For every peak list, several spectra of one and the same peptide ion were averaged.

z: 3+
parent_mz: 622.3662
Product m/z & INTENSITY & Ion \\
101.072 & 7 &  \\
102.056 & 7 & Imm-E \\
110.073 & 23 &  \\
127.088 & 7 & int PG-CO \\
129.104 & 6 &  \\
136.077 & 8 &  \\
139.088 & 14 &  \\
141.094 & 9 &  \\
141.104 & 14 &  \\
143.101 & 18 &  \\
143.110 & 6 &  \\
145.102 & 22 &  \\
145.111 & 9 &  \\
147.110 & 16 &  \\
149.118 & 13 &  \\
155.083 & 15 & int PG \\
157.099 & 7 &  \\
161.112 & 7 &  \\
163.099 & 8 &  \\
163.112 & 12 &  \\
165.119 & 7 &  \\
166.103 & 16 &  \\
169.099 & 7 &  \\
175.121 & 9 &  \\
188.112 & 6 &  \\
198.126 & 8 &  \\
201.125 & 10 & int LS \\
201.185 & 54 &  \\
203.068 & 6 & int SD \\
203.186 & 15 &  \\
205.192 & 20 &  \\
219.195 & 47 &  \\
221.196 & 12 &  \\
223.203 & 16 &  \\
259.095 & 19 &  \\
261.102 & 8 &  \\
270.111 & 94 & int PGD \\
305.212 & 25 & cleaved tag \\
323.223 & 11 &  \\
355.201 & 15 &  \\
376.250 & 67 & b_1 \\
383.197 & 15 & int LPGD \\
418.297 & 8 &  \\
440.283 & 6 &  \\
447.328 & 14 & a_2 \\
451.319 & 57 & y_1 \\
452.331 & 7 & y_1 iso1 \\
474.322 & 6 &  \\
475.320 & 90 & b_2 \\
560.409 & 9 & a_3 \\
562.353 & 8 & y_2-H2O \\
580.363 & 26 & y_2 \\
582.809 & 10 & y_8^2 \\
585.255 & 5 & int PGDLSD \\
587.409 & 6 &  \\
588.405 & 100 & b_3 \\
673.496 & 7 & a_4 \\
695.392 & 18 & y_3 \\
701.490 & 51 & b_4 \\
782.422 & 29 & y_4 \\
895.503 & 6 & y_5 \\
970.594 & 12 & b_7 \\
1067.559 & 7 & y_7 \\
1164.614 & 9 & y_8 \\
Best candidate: [iTRAQ8plex]-AVLLPGDLSDEK[iTRAQ8plex]
ID confidence: 99%
Modified residues: an iTRAQ 8-plex tag on the N-terminus and an iTRAQ 8-plex tag on K12
Monoisotopic mass: 1864.0767 Da
Intensity explained: 59%
Bonds covered: 10 of 11
From protein: Uncharacterized oxidoreductase YghA (yghA, P0AG84)
Protein positions: 102-113
Protein's organism: Escherichia coli
Residues whose order the peaks leave open: G6-D7

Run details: Sample: Escherichia coli. The fragmentation method was HCD.